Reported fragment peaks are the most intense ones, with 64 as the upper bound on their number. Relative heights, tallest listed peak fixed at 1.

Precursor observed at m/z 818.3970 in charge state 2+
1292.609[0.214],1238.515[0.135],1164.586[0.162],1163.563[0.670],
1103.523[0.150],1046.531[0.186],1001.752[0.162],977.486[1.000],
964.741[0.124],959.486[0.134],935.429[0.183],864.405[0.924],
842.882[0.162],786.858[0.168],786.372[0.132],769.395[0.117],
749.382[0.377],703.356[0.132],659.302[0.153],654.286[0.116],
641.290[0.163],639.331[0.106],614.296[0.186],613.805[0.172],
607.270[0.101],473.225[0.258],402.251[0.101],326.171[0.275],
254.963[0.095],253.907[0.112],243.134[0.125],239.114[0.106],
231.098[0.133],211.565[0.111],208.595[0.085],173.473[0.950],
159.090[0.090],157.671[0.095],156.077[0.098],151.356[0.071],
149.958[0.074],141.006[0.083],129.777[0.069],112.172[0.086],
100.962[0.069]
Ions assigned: 159.090 -> W immonium, 231.098 -> b2, 243.134 -> internal-IE, 326.171 -> b3-H2O, 473.225 -> b4, 641.290 -> b5-H2O, 659.302 -> b5, 703.356 -> y12^2, 749.382 -> y7, 864.405 -> y8, 959.486 -> y9-H2O, 977.486 -> y9, 1163.563 -> y10, 1292.609 -> y11
Peptide: ETIEWLDSNQTATK (fairly confident)
Modifications: none
Chemical formula: C70H110N18O27
Calculated mass: 1634.7788 Da
Mass error: +0.4 ppm
Matched intensity: 50%
Backbone bonds with an ion: 6 of 13
Taxon: Schizosaccharomyces japonicus
Measured neutral mass: 1634.779 Da
Stretches of unproven order: E1-T2, S8-K14

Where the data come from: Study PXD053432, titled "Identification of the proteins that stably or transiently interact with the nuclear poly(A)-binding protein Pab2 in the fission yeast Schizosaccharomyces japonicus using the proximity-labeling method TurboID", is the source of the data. Sampled organism(s): Schizosaccharomyces japonicus. Cells lysed in RIPA buffer; biotinylated proteins captured on streptavidin beads, trypsin-digested, desalted on SOLAµ plates; label-free nanoLC-MS/MS (Easy-nLC 1200, 60-min C18 gradient) on Orbitrap Fusion; MaxQuant search. Sample details: material: vegetative cells; genotype: Pab2-TurboID fusion; treatment: bait: Pab2-TurboID proximity labeling; extract: streptavidin enrichment of biotinylated proteins. Proteolysis was carried out with trypsin. Which instrument and fragmentation? Orbitrap Fusion and HCD.